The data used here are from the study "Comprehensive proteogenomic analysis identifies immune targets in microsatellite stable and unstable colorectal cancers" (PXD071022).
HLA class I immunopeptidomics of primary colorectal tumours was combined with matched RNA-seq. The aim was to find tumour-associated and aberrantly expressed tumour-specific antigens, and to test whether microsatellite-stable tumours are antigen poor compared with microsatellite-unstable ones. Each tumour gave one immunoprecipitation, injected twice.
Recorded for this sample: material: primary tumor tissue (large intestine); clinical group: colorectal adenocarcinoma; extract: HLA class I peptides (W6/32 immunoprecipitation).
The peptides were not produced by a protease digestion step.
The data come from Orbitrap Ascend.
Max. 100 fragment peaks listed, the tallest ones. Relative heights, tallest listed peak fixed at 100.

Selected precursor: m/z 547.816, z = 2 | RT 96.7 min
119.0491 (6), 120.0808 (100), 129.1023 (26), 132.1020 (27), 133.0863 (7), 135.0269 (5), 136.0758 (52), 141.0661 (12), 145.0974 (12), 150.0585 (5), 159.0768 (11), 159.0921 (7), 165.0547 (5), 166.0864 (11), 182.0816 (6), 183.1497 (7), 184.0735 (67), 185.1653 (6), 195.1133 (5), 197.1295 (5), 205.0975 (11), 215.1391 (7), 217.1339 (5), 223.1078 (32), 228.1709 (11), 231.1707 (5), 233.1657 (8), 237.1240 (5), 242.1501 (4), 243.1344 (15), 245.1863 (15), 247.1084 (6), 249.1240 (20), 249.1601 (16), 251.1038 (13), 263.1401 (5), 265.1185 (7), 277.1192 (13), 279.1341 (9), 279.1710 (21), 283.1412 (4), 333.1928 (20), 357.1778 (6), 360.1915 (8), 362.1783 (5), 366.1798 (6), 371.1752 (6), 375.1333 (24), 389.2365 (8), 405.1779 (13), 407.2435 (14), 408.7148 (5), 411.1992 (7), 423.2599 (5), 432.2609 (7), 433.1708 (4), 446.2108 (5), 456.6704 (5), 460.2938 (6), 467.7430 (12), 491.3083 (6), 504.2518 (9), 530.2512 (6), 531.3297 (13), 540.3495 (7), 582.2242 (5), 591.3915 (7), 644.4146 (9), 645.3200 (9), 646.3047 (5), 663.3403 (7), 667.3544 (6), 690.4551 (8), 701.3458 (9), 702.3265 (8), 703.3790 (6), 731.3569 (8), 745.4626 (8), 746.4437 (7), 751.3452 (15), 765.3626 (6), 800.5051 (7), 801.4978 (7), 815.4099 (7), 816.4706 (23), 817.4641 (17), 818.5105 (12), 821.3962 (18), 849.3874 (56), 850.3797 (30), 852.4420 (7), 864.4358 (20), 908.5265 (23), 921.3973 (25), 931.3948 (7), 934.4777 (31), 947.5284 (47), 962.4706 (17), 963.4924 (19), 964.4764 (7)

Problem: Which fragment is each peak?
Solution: 132.1020 is y1; 279.1710 is y2; 591.3915 is y5; 690.4551 is y6; 818.5105 is y7; 277.1192 is b2; 405.1779 is b3; 504.2518 is b4; 703.3790 is b6; 816.4706 is b7; 801.4978 is y7-NH3; 249.1240 is a2; 357.1778 is internal-EQV; 460.2938 is internal-KAIF; 120.0808 is immonium F

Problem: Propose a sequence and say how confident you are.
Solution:
1. FEQVKAIFL - 0.99
Likely also present: GEYTLVVKW/2 at m/z 547.80, with 205.0975 is y1; 333.1928 is y2; 432.2609 is y3; 531.3297 is y4; 644.4146 is y5; 663.3403 is b6; 745.4626 is y6; 908.5265 is y7